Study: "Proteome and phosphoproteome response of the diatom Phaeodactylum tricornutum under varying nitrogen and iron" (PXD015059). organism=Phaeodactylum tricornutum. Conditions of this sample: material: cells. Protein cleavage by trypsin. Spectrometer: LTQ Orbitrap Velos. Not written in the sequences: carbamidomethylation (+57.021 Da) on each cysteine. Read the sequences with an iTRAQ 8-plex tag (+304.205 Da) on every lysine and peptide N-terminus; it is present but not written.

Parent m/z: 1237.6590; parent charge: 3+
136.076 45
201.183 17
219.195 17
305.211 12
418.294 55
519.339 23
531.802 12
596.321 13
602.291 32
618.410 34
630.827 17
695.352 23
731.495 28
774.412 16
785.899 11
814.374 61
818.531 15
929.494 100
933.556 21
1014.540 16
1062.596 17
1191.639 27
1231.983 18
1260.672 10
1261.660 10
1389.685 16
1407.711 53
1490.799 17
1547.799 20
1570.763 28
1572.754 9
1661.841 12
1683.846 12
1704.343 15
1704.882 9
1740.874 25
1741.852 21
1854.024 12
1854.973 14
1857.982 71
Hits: {"LTVLSDEQ(+0.98)SEYIGIPVNGPFKPDTYRY": "very high, 99%"}
Calculated mass: 3709.9341 Da
Error: +5.7 ppm
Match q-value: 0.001
Source protein: Adenosylhomocysteinase (PHATRDRAFT_18319, B7FT14)
Residues: 455-481
Protein's organism: Phaeodactylum tricornutum
Neutral mass: 3709.955 Da
Explained peaks: y13 2+ = 929.494, y13 = 1857.982, y6 = 814.374, b1 = 418.294, b10 = 1407.711, imm Y = 136.076, b3 = 618.410, y4 = 602.291, b11 = 1570.763, b4 = 731.495, b8 = 1191.639, b13 = 1740.874, b2 = 519.339, b6 = 933.556, y10 = 1547.799, precursor-NH3 3+ = 1231.983, b7 = 1062.596, y9 = 1490.799, y10 2+ = 774.412, y21 2+ = 1389.685, y15 2+ = 1014.540, b5 = 818.531, tag ion = 305.211, b12 = 1683.846, y11 = 1661.841, y19 2+ = 1260.672, b9-NH3 = 1261.660